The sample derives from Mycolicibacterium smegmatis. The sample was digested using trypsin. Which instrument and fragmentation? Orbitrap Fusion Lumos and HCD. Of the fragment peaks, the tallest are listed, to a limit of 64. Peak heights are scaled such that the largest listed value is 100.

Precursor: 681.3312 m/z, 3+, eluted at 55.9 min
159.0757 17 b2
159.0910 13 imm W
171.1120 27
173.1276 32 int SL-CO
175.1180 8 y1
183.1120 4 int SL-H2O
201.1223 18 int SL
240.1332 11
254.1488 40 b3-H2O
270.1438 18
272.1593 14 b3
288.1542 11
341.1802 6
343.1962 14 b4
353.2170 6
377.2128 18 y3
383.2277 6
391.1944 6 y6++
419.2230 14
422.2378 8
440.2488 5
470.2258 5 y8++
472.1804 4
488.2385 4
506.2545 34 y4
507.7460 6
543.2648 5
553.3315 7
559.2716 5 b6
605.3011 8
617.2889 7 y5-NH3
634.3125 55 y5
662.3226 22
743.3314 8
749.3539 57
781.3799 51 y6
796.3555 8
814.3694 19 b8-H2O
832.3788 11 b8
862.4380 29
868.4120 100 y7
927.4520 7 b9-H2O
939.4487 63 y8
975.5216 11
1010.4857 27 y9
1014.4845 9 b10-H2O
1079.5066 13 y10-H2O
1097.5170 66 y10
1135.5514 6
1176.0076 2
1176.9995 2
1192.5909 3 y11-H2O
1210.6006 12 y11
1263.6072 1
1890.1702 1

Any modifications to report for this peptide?
No.

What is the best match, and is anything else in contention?
  ASLATDSWLSAASFQETTR | 99%

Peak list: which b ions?
b2, b3, b4, b6 and b8.

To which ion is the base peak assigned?
Assignment for m/z 868.4120: y7, i.e. the last 7 residues (SFQETTR), charge 1+.

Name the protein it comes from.
DNA-directed RNA polymerase subunit beta' (rpoC, A0QS66), residues 1214 to 1232.

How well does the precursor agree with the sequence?
Computed m/z 681.3324, giving -1.7 ppm error.